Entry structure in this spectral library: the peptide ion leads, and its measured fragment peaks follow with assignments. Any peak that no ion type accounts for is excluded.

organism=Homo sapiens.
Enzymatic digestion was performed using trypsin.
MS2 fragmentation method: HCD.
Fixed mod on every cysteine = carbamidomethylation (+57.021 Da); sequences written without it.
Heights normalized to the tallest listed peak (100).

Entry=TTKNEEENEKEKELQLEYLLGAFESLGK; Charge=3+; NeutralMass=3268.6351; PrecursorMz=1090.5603
m/z,Intensität,Zuordnung
120.08,9,imm. F
129.10,100,y1-H2O
136.08,11,imm. Y
147.11,11,y1
175.11,6,a2
204.13,23,y2
242.15,7,int. LQ
244.09,6,int. NE
317.22,18,y3
331.20,6,b3
371.19,7,int. ELQ
404.25,20,y4
406.20,8,int. LEY
445.24,11,b4
533.29,14,y5
574.28,7,b5
680.36,11,y6
751.40,13,y7
795.37,11,b13^2
808.42,52,y8
814.37,7,b7-H2O
832.38,10,b7
851.91,8,b14^2
915.94,11,b15^2
921.50,38,y9
963.97,7,b16-NH3^2
972.49,9,b16^2
1028.00,6,b17-H2O^2
1034.59,19,y10
1037.01,10,b17^2
1118.54,9,b18^2
1175.07,15,b19^2
1197.65,23,y11
1222.60,7,b20-H2O^2
1260.14,6,b21^2
1295.66,12,b22^2
1308.68,6,y12-H2O
1326.69,28,y12
1332.60,7,b11
1348.70,11,y23^2
1439.77,18,y13
1470.25,13,y25^2
1567.85,8,y14
Probability: 99%